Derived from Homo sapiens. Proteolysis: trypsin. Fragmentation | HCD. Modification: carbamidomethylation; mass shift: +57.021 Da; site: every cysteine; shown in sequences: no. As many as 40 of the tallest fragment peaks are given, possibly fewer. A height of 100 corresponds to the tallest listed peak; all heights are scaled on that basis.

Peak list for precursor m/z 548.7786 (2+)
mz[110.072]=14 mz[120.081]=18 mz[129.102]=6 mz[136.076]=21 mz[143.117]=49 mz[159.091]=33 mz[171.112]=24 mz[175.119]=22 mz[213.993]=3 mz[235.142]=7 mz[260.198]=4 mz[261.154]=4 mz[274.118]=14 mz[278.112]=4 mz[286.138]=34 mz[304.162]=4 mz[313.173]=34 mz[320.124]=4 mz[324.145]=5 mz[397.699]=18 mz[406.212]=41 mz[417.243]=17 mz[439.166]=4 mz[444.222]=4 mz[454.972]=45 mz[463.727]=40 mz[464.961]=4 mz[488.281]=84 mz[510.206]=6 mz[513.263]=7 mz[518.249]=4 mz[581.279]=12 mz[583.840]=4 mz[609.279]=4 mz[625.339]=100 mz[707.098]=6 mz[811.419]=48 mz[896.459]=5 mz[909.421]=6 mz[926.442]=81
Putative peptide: AVDWHALER (prob. 99%)
Mods: none | Precursor mass error: -3.2 ppm | Share of listed intensity explained: 81% | Cleavages seen: 8 of 8 | Protein: A-kinase-interacting protein 1 (AKIP1, Q9NQ31) | Position in protein: 36-44 | Stretches of unproven order: none
Matched peaks:
* 110.07 = immonium H
* 143.12 = a2
* 159.09 = immonium W
* 171.11 = b2
* 175.12 = y1
* 286.14 = b3
* 304.16 = y2
* 313.17 = y5^2
* 324.15 = int WH
* 397.70 = y6-NH3^2
* 406.21 = y6^2
* 417.24 = y3
* 463.73 = y7^2
* 488.28 = y4
* 510.21 = int DWHA
* 513.26 = y8^2
* 581.28 = a5
* 609.28 = b5
* 625.34 = y5
* 811.42 = y6
* 909.42 = y7-NH3
* 926.44 = y7